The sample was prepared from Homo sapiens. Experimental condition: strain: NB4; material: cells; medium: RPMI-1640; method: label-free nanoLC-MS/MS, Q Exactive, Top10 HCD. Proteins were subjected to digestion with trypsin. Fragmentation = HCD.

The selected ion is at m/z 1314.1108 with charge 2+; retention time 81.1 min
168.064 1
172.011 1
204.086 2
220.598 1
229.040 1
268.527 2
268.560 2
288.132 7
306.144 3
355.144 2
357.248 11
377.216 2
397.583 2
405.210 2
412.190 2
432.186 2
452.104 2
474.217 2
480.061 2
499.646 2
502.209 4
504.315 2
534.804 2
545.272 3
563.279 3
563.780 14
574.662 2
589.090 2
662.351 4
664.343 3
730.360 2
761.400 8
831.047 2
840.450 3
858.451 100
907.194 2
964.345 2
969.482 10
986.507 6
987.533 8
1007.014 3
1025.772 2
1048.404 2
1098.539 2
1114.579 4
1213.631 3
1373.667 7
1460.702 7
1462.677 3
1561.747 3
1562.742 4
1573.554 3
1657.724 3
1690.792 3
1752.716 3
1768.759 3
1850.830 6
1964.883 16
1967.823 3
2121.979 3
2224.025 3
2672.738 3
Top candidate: ASFVTGVNC[+57.0215]ETSC[+57.0215]VQQPPC[+57.0215]FPLK as its M+1 isotope
Certainty: 0.90
Other possibilities: n/a
PTMs: carbamidomethylation on C9, carbamidomethylation on C13 and carbamidomethylation on C19; Chemical formula: C113H176N30O36S3; Monoisotopic mass: 2625.2026 Da; Explained intensity: 70%; Cleavages seen: 17 of 22; Precursor neutral mass: 2626.207 Da (M+1 peak)
Marked peaks:
  288.132 b3-H2O
  306.144 b3
  355.144 internal PPC[+57.0215]
  357.248 y3
  377.216 a4
  405.210 b4
  502.209 internal PPC[+57.0215]F
  504.315 y4
  545.272 b6-H2O
  563.279 b6
  662.351 b7
  664.343 y5
  761.400 y6
  858.451 y7
  969.482 y8-NH3
  986.507 y8
  1114.579 y9
  1213.631 y10
  1373.667 y11
  1460.702 y12
  1561.747 y13
  1562.742 y13 13C
  1690.792 y14
  1768.759 b16
  1850.830 y15
  1964.883 y16